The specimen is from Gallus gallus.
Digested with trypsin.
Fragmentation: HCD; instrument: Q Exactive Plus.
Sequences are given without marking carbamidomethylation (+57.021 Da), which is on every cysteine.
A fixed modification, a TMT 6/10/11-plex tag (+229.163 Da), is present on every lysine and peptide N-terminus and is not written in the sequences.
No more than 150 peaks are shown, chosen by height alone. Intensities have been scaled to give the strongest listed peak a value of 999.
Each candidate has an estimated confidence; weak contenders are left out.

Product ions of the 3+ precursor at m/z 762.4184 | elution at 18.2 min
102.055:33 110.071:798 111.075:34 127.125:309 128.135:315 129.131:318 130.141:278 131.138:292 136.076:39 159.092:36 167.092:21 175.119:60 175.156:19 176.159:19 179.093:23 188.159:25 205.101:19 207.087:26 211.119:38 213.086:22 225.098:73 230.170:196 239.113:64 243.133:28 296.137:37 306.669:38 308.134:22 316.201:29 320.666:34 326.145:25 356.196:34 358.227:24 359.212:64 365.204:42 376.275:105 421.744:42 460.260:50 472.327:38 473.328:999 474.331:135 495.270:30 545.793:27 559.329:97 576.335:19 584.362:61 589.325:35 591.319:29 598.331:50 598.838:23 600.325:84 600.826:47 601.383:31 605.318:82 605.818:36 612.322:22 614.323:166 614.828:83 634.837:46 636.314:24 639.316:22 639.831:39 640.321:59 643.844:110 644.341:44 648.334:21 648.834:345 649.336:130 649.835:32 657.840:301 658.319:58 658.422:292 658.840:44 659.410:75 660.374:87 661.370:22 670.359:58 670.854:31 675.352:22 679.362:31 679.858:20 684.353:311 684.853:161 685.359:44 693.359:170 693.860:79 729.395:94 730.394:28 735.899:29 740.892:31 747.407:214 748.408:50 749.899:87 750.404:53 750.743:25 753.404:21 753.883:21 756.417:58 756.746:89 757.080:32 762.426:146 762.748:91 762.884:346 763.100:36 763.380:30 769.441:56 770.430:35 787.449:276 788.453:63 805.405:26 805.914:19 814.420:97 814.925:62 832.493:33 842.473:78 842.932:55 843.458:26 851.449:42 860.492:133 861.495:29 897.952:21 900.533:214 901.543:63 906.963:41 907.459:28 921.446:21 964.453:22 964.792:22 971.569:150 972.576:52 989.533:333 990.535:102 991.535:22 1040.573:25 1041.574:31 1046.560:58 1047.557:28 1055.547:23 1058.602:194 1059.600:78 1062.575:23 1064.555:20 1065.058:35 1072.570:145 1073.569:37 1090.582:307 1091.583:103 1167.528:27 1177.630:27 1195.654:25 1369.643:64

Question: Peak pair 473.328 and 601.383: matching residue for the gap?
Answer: It works out to 128.055, which fits glutamine (Q) (residue mass 128.059).

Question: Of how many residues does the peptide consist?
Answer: The peptide is 17 residues long.

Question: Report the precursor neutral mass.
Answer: Using (m/z − 1.00728) × 3, the mass is 2284.233 Da.

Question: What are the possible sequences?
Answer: ETVTSIETHSALEGQPK (prob. 0.99)

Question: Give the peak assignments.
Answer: E immonium (102.055); H immonium (110.071); H immonium iso1 (111.075); reporter ion (127.125); reporter ion (128.135); reporter ion (129.131); reporter ion (130.141); reporter ion (131.138); HS-H2O internal (207.087); TH-CO internal (211.119); HS internal (225.098); intact tag (230.170); TH internal (239.113); IE internal (243.133); HSA internal (296.137); THS-H2O internal (308.134); THS internal (326.145); b1 (359.212); y1 (376.275); b2 (460.260); y2 (473.328); y2 iso1 (474.331); b3 (559.329); y3-NH3 (584.362); y9-H2O^2 (589.325); y9^2 (598.331); y9^2 iso1 (598.838); y3 (601.383); b9-H2O^2 (605.318); b9-H2O^2 iso1 (605.818); b9^2 (614.323); b9^2 iso1 (614.828); b10-H2O^2 (648.834); b10-H2O^2 iso1 (649.336); b10-H2O^2 iso2 (649.835); b10^2 (657.840); b4 (660.374); b11-H2O^2 (684.353); b11-H2O^2 iso1 (684.853); b11-H2O^2 iso2 (685.359); b11^2 (693.359); b11^2 iso1 (693.860); b5-H2O (729.395); b5-H2O iso1 (730.394); b12-H2O^2 (740.892); b5 (747.407); b5 iso1 (748.408); b12^2 (749.899); b12^2 iso1 (750.404); parent-H2O^3 (756.417); parent-NH3^3 (756.746); parent-NH3^3 iso1 (757.080); y5-H2O (769.441); y5-NH3 (770.430); y5 (787.449); y5 iso1 (788.453); b13^2 (814.420); b13^2 iso1 (814.925); a6 (832.493); b6-H2O (842.473); b14^2 (842.932); b6 (860.492); b6 iso1 (861.495); b15-H2O^2 (897.952); y6 (900.533); y6 iso1 (901.543); b15^2 (906.963); b15^2 iso1 (907.459); y7 (971.569); y7 iso1 (972.576); b7 (989.533); b7 iso1 (990.535); b7 iso2 (991.535); y8-NH3 (1041.574); y8 (1058.602); y8 iso1 (1059.600); b8-H2O (1072.570); b8-H2O iso1 (1073.569); b8 (1090.582); b8 iso1 (1091.583); y9 (1195.654)

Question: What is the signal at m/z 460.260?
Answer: mz=460.260; ion=b2; description=the first 2 residues (ET), charge 1+

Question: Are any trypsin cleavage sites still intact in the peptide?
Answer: No, none.

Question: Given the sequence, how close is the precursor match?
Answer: The mass error is +0.8 ppm, as the calculated m/z is 762.4178.

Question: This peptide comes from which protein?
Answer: TP53-binding protein 1 (TP53BP1, A0A8V0X611), residues 192 to 208.